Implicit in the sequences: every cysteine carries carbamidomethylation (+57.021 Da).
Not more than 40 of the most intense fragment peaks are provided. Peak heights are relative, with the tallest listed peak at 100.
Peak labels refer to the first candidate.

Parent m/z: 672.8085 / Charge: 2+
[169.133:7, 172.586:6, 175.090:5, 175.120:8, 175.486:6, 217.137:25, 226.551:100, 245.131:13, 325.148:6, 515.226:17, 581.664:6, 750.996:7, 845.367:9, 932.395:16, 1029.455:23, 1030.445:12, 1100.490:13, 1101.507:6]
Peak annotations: y1 (175.120), y7 (845.367), y8 (932.395), y9 (1029.455), y9++ (515.226), y10 (1100.490), b2 (245.131), a2 (217.137)
Candidate: IMAPSAEDEPER
Reliability: 0.90
Lower-ranked matches: none found
Modified residues: none; Elemental formula: C55H89N15O22S; Mass error: -0.2 ppm; Neutral mass: 1343.602 Da

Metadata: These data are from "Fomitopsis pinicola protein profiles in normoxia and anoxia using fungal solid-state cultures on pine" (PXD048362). This sample is of Fomitopsis pinicola origin. Protease: trypsin. Measurements were performed with Orbitrap Exploris 480 as the instrument.